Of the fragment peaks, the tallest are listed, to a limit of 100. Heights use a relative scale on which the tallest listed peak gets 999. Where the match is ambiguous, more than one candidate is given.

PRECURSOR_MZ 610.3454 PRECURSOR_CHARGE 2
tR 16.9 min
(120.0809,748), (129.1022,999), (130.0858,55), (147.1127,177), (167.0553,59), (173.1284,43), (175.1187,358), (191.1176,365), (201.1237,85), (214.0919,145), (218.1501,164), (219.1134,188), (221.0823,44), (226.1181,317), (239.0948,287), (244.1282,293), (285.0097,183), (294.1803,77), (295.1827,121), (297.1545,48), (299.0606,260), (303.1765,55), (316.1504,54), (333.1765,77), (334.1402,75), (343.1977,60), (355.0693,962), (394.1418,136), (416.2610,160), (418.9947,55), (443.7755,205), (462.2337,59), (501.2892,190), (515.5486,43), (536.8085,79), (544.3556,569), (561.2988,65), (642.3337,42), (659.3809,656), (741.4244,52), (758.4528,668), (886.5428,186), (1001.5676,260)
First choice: FADKVDKLQR
Estimated confidence: near certain
PTMs: none; Theoretical neutral mass: 1218.6721 Da; Mass error: +3.4 ppm; Explained intensity: 54%; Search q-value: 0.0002; Order not shown by the fragments: none
Explained peaks:
  120.08 immonium F
  175.12 y1+
  191.12 a2+
  219.11 b2+
  244.13 DK internal
  303.18 y2+
  334.14 b3+
  343.20 DKV internal
  416.26 y3+
  443.78 y7++
  462.23 b4+
  501.29 y8++
  536.81 y9++
  544.36 y4+
  561.30 b5+
  659.38 y5+
  741.42 y6-NH3+
  758.45 y6+
  886.54 y7+
  1001.57 y8+

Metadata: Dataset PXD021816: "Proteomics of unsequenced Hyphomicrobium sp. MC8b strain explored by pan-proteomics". The analysed material came from Hyphomicrobium sp. MC8b. The sample: strain: MC8b; material: cells; medium: mineral minimal medium; time: exponential phase; genome: PRJEB40967. Proteins were digested with trypsin. The measurements were made on Q Exactive HF.